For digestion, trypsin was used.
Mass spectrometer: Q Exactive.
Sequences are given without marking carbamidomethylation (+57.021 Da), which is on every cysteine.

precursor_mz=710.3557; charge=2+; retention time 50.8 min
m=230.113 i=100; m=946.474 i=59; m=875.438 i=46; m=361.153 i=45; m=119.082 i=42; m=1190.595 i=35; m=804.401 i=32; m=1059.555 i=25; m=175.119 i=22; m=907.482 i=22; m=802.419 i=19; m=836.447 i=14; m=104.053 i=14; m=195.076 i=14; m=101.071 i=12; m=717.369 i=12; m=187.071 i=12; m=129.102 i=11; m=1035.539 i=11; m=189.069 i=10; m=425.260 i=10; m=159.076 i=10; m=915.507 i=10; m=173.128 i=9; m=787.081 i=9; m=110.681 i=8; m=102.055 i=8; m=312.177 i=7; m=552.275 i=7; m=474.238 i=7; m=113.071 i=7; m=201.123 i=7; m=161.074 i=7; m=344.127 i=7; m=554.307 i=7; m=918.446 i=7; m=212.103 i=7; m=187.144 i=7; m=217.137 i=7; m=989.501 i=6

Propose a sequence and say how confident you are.
TQMLAASYELHR
Match probability: 99%

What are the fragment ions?
Imm-Q (101.071); Imm-E (102.055); Imm-M (104.053); internal-AS (159.076); y1 (175.119); b2-H2O (212.103); b2 (230.113); y2 (312.177); b3-NH3 (344.127); b3 (361.153); y3 (425.260); b4 (474.238); y4 (554.307); y5 (717.369); y6 (804.401); y7 (875.438); y8 (946.474); y9 (1059.555); y10 (1190.595)

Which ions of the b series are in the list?
b2, b3 and b4.

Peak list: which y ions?
y1, y2, y3, y4, y5, y6, y7, y8, y9 and y10.